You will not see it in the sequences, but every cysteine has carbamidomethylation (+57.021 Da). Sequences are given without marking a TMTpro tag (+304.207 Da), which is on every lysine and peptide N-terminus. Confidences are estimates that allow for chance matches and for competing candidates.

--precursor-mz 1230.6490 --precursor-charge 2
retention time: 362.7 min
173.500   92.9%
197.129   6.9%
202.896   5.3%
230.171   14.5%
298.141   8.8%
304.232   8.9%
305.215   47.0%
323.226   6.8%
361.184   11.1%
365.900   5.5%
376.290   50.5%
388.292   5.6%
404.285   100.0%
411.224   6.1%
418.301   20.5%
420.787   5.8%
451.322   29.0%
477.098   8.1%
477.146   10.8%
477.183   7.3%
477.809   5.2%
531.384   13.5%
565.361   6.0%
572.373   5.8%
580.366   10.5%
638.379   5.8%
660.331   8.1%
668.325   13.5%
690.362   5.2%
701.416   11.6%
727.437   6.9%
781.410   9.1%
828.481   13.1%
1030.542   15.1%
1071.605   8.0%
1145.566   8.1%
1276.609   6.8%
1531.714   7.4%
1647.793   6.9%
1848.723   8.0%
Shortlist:
1. VPAELEQIMDSDTFEK (99%)
Elemental formula: C96[13C]14H176N20[15N]4O36S | Calculated monoisotopic mass: 2459.2751 Da | Precursor mass error: +3.4 ppm | Matched intensity: 54% | Cleavages seen: 11 of 15 | Organism: Mus musculus | Order taken from the database: P2-A3, L5-Q7, S11-D12
Explained peaks: 451.322 y(1) | 580.366 y(2) | 727.437 y(3) | 828.481 y(4) | 1030.542 y(6) | 1145.566 y(7) | 1276.609 y(8) | 404.285 b(1) | 572.373 b(3) | 701.416 b(4) | 1071.605 b(7) | 376.290 a(1) | 298.141 internal PAE | 411.224 internal PAEL | 668.325 internal PAELEQ | 305.215 tag ion

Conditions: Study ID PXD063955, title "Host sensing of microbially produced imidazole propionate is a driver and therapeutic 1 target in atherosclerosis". The sample under study is from Mus musculus. Proteins were digested with trypsin. The fragmentation method was HCD, and the measurements were made on Orbitrap Fusion.